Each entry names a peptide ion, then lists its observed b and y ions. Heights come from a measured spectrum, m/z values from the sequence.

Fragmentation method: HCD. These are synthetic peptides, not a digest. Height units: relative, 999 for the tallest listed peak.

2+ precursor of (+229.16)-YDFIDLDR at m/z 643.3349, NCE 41
-----
[175.119,999] y1
[290.146,60] y2
[393.234,110] b1
[403.230,599] y3
[508.260,679] b2
[518.257,60] y4
[631.341,30] y5
[655.329,400] b3
[768.413,90] b4
[778.409,270] y6
[883.440,430] b5
[893.436,70] y7
[996.524,10] b6
-----

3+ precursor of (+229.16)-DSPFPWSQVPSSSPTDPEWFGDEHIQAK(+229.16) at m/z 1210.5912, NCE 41
-----
[345.197,260] b1
[376.276,280] y1
[413.261,30] y5^2
[432.229,310] b2
[447.313,290] y2
[529.282,80] b3
[563.806,20] y8^2
[575.371,460] y3
[676.350,999] b4
[688.456,240] y4
[730.380,30] y10^2
[773.403,40] b5
[825.514,100] y5
[843.428,20] y12^2
[954.557,70] y6
[959.482,110] b6
[1046.514,110] b7
[1069.584,20] y7
[1126.605,80] y8
[1174.573,160] b8
[1273.641,100] b9
[1459.753,20] y10
[1685.849,20] y12
-----

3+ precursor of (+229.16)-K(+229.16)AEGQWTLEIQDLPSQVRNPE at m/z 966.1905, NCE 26
-----
[245.113,160] y2
[359.156,40] y3
[394.258,50] b3^2
[463.738,90] y8^2
[486.798,60] b5^2
[515.257,160] y4
[520.280,30] y9^2
[579.837,120] b6^2
[587.428,20] b1
[614.326,90] y5
[630.361,230] b7^2
[641.823,20] y11^2
[686.903,260] b8^2
[698.365,30] y12^2
[742.384,40] y6
[751.424,859] b9^2
[762.886,10] y13^2
[787.508,20] b3
[807.966,649] b10^2
[819.428,10] y14^2
[829.416,60] y7
[871.996,360] b11^2
[926.469,999] y8
[929.509,899] b12^2
[972.588,90] b5
[986.051,819] b13^2
[1034.578,10] b14^2
[1039.553,260] y9
[1078.094,20] b15^2
[1142.123,40] b16^2
[1154.580,200] y10
[1155.572,110] y20^2
[1158.667,20] b6
[1191.657,80] b17^2
[1259.715,20] b7
[1269.708,30] b18^2
[1282.639,190] y11
[1326.729,60] b19^2
[1372.799,30] b8
[1395.723,80] y12
[1501.842,20] b9
[1524.765,30] y13
[1614.926,20] b10
[1637.849,20] y14
-----

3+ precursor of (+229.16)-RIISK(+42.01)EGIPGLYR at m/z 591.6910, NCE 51
-----
[175.119,999] y1
[193.639,350] b1^2
[250.181,30] b2^2
[303.174,30] y5^2
[306.723,40] b3^2
[338.182,180] y2
[350.239,40] b4^2
[386.271,370] b1
[435.292,220] b5^2
[451.266,90] y3
[499.355,50] b2
[499.813,280] b6^2
[508.288,549] y4
[528.324,340] b7^2
[584.866,30] b8^2
[605.341,819] y5
[612.439,70] b3
[699.471,529] b4
[718.425,20] y6
[775.446,100] y7
[869.577,50] b5
[904.489,30] y8
[998.620,110] b6
[1055.641,150] b7
-----

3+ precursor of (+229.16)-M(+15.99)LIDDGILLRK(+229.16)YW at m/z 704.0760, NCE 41
-----
[205.097,100] y1
[368.160,60] y2
[377.206,100] b1
[441.263,20] y4^2
[490.290,60] b2
[497.805,30] y5^2
[554.347,30] y6^2
[603.374,30] b3
[610.889,20] y7^2
[639.400,999] y8^2
[693.405,20] b10^2
[696.914,320] y9^2
[718.401,20] b4
[725.418,160] y3
[754.427,70] y10^2
[810.969,70] y11^2
[833.428,20] b5
[867.511,80] y12^2
[881.519,40] y4
[890.449,60] b6
[994.604,20] y5
[1003.533,20] b7
[1107.688,20] y6
[1277.793,30] y8
-----

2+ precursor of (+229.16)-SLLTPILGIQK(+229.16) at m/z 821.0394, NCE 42
-----
[317.202,969] b1
[376.276,430] y1
[430.286,999] b2
[504.334,380] y2
[543.370,699] b3
[617.418,110] y3
[644.418,420] b4
[674.440,260] y4
[741.471,20] b5
[787.524,180] y5
[854.555,90] b6
[900.608,30] y6
[967.639,40] b7
[997.661,230] y7
[1024.660,50] b8
[1098.708,60] y8
[1137.745,10] b9
[1211.792,20] y9
-----

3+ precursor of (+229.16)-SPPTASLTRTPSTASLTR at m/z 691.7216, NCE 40
-----
[175.119,999] y1
[276.167,100] y2
[317.202,969] b1
[368.203,40] y7^2
[389.251,60] y3
[414.255,50] b2
[416.730,30] y8^2
[476.283,80] y4
[545.304,40] y10^2
[547.320,150] y5
[570.832,140] b9^2
[595.828,30] y11^2
[612.355,240] b4
[621.356,20] b10^2
[648.367,110] y6
[652.370,40] y12^2
[683.393,280] b5
[695.886,50] y13^2
[713.399,70] b12^2
[731.405,60] y14^2
[735.400,170] y7
[763.922,110] b13^2
[770.425,360] b6
[781.928,90] y15^2
[799.441,160] b14^2
[830.455,250] y16^2
[832.452,829] y8
[842.957,230] b15^2
[878.981,430] y17^2
[883.509,100] b7
[899.499,60] b16^2
[933.500,290] y9
[950.023,170] b17^2
[984.556,100] b8
-----

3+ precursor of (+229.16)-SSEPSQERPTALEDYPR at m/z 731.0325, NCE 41
-----
[175.119,410] y1
[272.172,220] y2
[317.202,110] b1
[404.234,140] b2
[435.235,999] y3
[533.277,539] b3
[550.262,110] y4
[565.786,90] b8^2
[609.317,50] y10^2
[630.330,40] b4
[664.836,20] b10^2
[679.305,50] y5
[700.354,100] b11^2
[717.362,100] b5
[756.896,60] b12^2
[792.389,40] y6
[821.418,110] b13^2
[829.910,120] y14^2
[845.420,70] b6
[863.426,60] y7
[878.931,470] b14^2
[960.463,20] b15^2
[964.473,40] y8
[974.463,50] b7
[1008.989,10] b16^2
[1061.526,180] y9
-----

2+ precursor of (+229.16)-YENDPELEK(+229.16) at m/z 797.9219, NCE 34
-----
[376.276,230] y1
[393.234,130] b1
[505.318,110] y2
[522.276,140] b2
[618.402,120] y3
[636.319,80] b3
[747.445,20] y4
[751.346,999] b4
[844.498,929] y5
[959.525,40] y6
[977.441,60] b6
[1073.568,50] y7
[1090.525,30] b7
[1202.610,50] y8
[1219.568,60] b8
-----

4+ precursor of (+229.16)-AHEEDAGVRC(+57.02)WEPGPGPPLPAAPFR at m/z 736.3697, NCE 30
-----
[175.119,40] y1
[281.161,10] y5^2
[284.158,20] b3^2
[301.207,40] b1
[329.687,250] y6^2
[348.679,40] b4^2
[406.193,70] b5^2
[419.240,70] y3
[434.756,20] y8^2
[438.266,40] b2
[441.711,40] b6^2
[470.222,50] b7^2
[483.282,769] y9^2
[490.277,60] y4
[511.793,20] y10^2
[514.244,10] b11^3
[557.258,80] b12^3
[560.319,160] y11^2
[561.314,110] y5
[567.309,30] b3
[588.830,20] y12^2
[589.609,20] b13^3
[597.807,30] b9^2
[608.616,40] b14^3
[637.356,180] y13^2
[640.967,10] b15^3
[658.367,989] y6
[659.974,70] b16^3
[677.822,40] b10^2
[692.325,30] b17^3
[696.351,20] b4
[724.676,20] b18^3
[770.862,110] b11^2
[771.451,50] y7
[811.378,130] b5
[835.383,899] b12^2
[868.504,669] y8
[882.415,10] b6
[883.910,30] b13^2
[912.420,719] b14^2
[960.947,20] b15^2
[965.557,310] y9
[989.457,999] b16^2
[1022.578,170] y10
[1037.984,10] b17^2
[1038.505,30] b8
[1119.631,50] y11
[1143.052,100] b19^2
[1176.652,40] y12
[1273.705,30] y13
[1669.759,10] b12
-----

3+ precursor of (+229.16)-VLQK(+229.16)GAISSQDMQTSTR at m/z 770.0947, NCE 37
-----
[175.119,250] y1
[276.167,40] y2
[329.239,390] b1
[363.199,80] y3
[442.323,180] b2
[464.246,70] y4
[464.323,170] b4^2
[492.834,170] b5^2
[528.352,539] b6^2
[570.381,160] b3
[584.895,390] b7^2
[592.305,50] y5
[628.411,170] b8^2
[671.927,90] b9^2
[723.345,689] y6
[735.956,80] b10^2
[793.469,999] b11^2
[838.372,120] y7
[858.990,140] b12^2
[869.951,90] y14^2
[923.019,80] b13^2
[933.981,150] y15^2
[966.431,50] y8
[990.523,300] y16^2
[1053.463,100] y9
[1067.583,110] b16^2
[1140.495,260] y10
[1253.579,80] y11
[1324.616,40] y12
[1381.638,120] y13
-----

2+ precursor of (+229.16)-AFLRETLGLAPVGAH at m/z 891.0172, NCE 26
-----
[156.077,833] y1
[284.135,333] y3
[480.257,833] y5
[551.294,166] y6
[777.964,333] b13^2
[813.482,999] b14^2
[1230.741,166] b9
[1301.778,500] b10
[1625.958,166] b14
-----

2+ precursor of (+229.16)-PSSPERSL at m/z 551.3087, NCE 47
-----
[132.102,240] y1
[219.134,290] y2
[375.235,380] y3
[414.255,380] b2
[442.245,190] b6^2
[501.287,999] b3
[601.330,230] y5
[688.362,160] y6
[727.382,330] b5
[775.394,170] y7
-----

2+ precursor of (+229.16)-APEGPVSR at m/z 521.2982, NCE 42
-----
[175.119,809] y1
[262.151,100] y2
[301.207,799] b1
[371.198,70] y7^2
[398.260,40] b2
[458.272,80] y4
[515.294,869] y5
[527.303,300] b3
[584.324,999] b4
[644.336,90] y6
[681.377,90] b5
[741.389,739] y7
[780.445,100] b6
-----